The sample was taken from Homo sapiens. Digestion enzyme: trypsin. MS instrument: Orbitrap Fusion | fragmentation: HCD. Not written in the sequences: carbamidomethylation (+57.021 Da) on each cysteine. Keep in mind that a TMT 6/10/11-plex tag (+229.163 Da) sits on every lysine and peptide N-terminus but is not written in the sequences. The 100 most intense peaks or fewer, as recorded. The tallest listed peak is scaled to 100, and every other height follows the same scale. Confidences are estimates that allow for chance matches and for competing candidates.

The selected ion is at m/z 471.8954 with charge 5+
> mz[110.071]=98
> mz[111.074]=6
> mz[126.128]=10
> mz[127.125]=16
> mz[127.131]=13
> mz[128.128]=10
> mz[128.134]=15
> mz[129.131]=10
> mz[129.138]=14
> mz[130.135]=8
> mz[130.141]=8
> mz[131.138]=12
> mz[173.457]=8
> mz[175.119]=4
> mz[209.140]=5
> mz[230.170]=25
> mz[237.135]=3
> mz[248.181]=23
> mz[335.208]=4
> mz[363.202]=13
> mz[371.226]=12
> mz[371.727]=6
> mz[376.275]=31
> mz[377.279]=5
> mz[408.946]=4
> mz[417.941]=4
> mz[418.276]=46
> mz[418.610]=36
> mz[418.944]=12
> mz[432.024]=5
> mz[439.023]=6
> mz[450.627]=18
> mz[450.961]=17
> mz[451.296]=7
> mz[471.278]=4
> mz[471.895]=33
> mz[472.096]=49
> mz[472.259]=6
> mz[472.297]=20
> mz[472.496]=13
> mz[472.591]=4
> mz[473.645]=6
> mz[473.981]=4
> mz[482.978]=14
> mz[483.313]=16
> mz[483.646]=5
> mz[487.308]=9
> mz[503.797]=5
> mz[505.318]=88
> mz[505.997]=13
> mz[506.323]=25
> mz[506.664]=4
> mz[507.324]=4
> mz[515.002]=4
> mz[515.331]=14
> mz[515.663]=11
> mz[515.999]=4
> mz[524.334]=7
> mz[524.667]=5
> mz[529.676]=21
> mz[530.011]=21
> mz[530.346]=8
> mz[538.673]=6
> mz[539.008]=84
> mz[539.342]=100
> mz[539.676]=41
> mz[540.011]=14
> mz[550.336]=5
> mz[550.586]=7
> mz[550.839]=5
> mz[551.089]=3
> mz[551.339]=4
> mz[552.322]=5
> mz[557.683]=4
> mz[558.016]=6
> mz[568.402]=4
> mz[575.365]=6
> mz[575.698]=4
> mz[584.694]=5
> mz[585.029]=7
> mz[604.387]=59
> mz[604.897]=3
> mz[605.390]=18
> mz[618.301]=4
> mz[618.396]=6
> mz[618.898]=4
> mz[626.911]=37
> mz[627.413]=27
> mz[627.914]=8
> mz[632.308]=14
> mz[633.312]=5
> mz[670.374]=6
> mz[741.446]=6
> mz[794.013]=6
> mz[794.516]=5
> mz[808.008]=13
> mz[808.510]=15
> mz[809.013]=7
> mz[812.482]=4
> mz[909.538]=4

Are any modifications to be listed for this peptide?
No, there is none to report.

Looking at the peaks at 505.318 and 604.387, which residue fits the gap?
The difference is 99.069, which corresponds to valine (V), residue mass 99.068.

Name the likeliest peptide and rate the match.
RPTTPIKPPPAHVEK
ID confidence: 99%
Next best: -

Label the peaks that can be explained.
b11+++ isotope (539.34), immonium H (110.07), y2 (505.32), b11+++ (539.01), y3 (604.39), parent^5 isotope (472.10), b7+++ (418.28), b11+++ 2nd isotope (539.68), b7++ (626.91), b7+++ isotope (418.61), parent^5 (471.90), y1 (376.28), b7++ isotope (627.41), y2 isotope (506.32), whole tag (230.17), parent^5 2nd isotope (472.30), b8+++ (450.63), y3 isotope (605.39), b8+++ isotope (450.96), reporter (127.13), b9+++ isotope (483.31), reporter (128.13), b11++ isotope (808.51), b10+++ (515.33), b9+++ (482.98), b11+++ 3rd isotope (540.01), reporter (129.14), reporter (127.13), b11++ (808.01), PPPA internal (363.20), parent^5 3rd isotope (472.50), b7+++ 2nd isotope (418.94), reporter (131.14), y4++ (371.23), b10+++ isotope (515.66), reporter (128.13), reporter (129.13), reporter (126.13), y2-H2O (487.31), reporter (130.14), reporter (130.14), b7++ 2nd isotope (627.91), b8+++ 2nd isotope (451.30), b12+++ isotope (585.03), b11++ 2nd isotope (809.01), immonium H isotope (111.07), y4 (741.45), b7-NH3++ (618.40), y4++ isotope (371.73), y11+++ isotope (558.02), y8++ (552.32), y1 isotope (377.28), HV-CO internal (209.14), b9+++ 2nd isotope (483.65), b12+++ (584.69), y7++ (503.80), y5 (812.48), b7-NH3++ isotope (618.90), y2 2nd isotope (507.32), PIK internal (568.40), y11+++ (557.68), b10+++ 2nd isotope (516.00), y6 (909.54), HV internal (237.14)

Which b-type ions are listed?
b7, b8, b9, b10, b11 and b12.

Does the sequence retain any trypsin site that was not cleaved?
There are none.

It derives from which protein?
Fibrous sheath-interacting protein 2 (FSIP2, Q5CZC0), residues 594 to 608.